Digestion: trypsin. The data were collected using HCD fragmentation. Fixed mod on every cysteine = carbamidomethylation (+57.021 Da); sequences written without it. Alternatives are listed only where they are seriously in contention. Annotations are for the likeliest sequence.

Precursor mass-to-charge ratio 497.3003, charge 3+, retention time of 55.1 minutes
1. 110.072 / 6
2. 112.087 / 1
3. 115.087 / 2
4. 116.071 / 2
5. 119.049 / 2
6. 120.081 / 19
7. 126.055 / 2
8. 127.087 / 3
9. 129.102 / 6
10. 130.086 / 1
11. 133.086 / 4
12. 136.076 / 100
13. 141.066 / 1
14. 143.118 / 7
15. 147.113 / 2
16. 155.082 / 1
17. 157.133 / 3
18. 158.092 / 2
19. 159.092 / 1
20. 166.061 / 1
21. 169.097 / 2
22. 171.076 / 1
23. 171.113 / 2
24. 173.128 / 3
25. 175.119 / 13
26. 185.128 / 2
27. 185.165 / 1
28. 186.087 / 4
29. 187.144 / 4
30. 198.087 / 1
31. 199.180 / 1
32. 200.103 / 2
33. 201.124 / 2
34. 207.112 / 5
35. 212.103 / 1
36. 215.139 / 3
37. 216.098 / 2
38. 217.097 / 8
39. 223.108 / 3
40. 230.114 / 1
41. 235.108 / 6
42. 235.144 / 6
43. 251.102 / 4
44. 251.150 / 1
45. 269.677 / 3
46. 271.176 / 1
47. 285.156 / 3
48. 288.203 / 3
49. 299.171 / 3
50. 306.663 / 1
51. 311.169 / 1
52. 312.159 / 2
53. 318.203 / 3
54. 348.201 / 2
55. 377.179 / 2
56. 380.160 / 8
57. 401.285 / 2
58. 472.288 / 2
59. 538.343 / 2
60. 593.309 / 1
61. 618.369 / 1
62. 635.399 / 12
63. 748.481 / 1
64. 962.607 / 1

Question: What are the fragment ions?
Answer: 175.119 [y1 +R], 288.203 [y2 +L], 401.285 [y3 +I], 538.343 [y4 +H], 269.677 [y4^2], 635.399 [y5 +P], 318.203 [y5^2], 748.481 [y6 +I], 962.607 [y8 +TL], 216.098 [b2 +QS], 158.092 [y1-NH3], 271.176 [y2-NH3], 618.369 [y5-NH3], 198.087 [b2-H2O], 311.169 [b3-H2O], 110.072 [Imm-H], 112.087 [Imm-R-NH3]

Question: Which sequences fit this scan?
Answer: QSLAQTLIPHILR
Confidence: confident